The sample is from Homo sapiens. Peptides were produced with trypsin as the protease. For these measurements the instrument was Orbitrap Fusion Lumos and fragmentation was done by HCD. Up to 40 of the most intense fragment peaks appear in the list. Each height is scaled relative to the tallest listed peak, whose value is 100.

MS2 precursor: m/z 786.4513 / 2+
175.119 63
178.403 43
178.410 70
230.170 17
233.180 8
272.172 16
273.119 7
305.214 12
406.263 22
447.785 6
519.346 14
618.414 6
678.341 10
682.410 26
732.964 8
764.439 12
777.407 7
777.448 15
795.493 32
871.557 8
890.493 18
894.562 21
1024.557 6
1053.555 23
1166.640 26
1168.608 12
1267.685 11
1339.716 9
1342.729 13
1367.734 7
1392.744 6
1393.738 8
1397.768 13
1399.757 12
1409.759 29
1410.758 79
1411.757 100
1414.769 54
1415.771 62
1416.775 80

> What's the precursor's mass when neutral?
Using (m/z − 1.00728) × 2, the mass is 1570.888 Da.

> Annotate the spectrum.
175.12 y(1) +R; 678.34 y(6); 777.41 y(7) +V; 890.49 y(8) +L; 1053.56 y(9) +Y; 1166.64 y(10) +L; 406.26 b(1) +(tmtpro)-T; 519.35 b(2) +L; 682.41 b(3) +Y; 795.49 b(4) +L; 894.56 b(5) +V; 273.12 y(2)-NH3; 777.45 prec-H2O^2; 305.21 tag ion

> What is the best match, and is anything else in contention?
(tmtpro)-TLYLVSTTVDR
Probability: 0.99